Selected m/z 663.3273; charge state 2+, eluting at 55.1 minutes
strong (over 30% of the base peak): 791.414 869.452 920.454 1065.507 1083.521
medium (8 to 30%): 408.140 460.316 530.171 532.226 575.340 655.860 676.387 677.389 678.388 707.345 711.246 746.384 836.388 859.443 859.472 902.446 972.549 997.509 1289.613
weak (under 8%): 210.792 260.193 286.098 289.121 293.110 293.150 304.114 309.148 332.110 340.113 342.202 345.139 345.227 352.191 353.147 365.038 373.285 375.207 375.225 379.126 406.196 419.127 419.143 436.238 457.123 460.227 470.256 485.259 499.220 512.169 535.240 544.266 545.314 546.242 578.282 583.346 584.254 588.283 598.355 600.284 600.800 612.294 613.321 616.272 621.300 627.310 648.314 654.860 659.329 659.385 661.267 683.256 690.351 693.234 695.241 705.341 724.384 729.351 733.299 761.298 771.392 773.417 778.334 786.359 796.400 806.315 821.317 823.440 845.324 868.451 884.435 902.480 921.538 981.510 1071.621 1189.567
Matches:
#1 EIYEDTDSLLK (confidence 99%)
Elemental formula: C58H92N12O23
Monoisotopic mass: 1324.6398 Da
Explained intensity: 38%
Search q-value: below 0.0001
From protein: Complement component C9 (c9, A0A8C9X220)
Residues: 209-219
Observed mass: 1324.640 Da
Residues the ladder does not order: E1-I2, L10-K11
Assignments: 260.193 -> y2+, 373.285 -> y3+, 460.316 -> y4+, 575.340 -> y5+, 676.387 -> y6+, 791.414 -> y7+, 920.454 -> y8+, 1083.521 -> y9+, 406.196 -> b3+, 535.240 -> b4+, 902.446 -> y8-H2O+, 1065.507 -> y9-H2O+, 733.299 -> b6-H2O+, 304.114 -> internal TDS, 332.110 -> internal DTD, 408.140 -> internal YED, 419.143 -> internal DTDS

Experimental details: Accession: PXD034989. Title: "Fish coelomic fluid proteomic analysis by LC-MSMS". Peptides were produced with trypsin as the protease. The instrument was timsTOF Pro.